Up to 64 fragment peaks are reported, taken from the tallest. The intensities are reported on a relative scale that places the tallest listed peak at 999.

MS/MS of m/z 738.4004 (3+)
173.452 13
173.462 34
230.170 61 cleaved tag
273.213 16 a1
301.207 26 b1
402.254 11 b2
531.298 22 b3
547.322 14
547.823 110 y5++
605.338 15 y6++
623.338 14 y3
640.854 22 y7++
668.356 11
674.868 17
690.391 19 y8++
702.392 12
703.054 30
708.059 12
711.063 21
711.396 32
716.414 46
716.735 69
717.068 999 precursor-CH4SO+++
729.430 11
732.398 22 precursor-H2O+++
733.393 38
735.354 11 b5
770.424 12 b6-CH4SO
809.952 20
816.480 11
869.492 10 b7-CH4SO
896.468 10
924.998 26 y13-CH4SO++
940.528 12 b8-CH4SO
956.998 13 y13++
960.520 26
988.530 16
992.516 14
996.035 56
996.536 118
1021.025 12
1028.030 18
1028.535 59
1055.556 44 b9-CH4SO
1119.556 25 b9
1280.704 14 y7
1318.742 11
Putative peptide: (tmt)-ATEGM(ox)VVADK(tmt)NC(cam)SK(tmt) - secure
PTMs: a TMT 6/10/11-plex tag on the N-terminus, oxidation on M5, a TMT 6/10/11-plex tag on K10, carbamidomethylation on C12 and a TMT 6/10/11-plex tag on K14
Intensity explained: 67%
Cleavages seen: 9 of 13
Source protein: Proteasome subunit beta type-7 (PSMB7, Q99436)
Location: 63-76
Order not shown by the fragments: G4-M5, K10-N11, C12-K14

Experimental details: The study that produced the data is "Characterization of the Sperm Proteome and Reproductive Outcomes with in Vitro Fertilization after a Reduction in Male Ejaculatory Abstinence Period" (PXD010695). The sample was obtained from Homo sapiens. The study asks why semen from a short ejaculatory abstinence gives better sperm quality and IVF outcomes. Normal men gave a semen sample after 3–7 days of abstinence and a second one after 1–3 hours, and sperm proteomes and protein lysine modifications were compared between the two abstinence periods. The protease here was trypsin. Mass spectrometer Orbitrap Fusion, fragmentation HCD.